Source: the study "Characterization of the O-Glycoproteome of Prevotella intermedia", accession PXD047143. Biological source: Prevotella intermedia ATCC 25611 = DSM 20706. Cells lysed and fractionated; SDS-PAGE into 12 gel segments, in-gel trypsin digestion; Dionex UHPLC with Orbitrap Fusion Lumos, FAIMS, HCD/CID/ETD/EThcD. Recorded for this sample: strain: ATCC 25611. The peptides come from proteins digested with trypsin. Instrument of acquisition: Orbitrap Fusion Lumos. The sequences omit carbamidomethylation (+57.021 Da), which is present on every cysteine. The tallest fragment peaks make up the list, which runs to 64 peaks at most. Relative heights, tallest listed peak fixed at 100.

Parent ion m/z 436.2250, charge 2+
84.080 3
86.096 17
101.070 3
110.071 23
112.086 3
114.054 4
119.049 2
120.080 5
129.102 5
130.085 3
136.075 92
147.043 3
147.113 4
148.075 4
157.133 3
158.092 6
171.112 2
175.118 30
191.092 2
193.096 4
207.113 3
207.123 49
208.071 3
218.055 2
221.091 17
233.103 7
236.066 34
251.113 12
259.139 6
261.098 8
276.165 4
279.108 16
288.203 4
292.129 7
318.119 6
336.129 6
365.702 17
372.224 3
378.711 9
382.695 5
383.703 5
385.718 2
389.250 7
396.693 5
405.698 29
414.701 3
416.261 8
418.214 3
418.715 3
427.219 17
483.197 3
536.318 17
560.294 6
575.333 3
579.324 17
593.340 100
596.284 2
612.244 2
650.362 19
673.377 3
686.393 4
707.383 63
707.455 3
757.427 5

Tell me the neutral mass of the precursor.
Taking the proton mass 1.00728 off the m/z and then multiplying by 2 gives 870.435 Da.

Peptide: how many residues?
7 residues long.

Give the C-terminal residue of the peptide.
Arginine (R).

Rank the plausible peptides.
* [-17.0265]-QHSFITR [98%]

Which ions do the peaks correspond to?
immonium L/I at 86.096, immonium Q at 101.070, immonium H at 110.071, immonium R-NH3 at 112.086, immonium F at 120.080, y1-NH3 at 158.092, y1 at 175.118, y2-NH3 at 259.139, y2 at 276.165, b3-H2O at 318.119, b3 at 336.129, y3-NH3 at 372.224, y3 at 389.250, precursor-H2O++ at 427.219, b4 at 483.197, y4 at 536.318, b5 at 596.284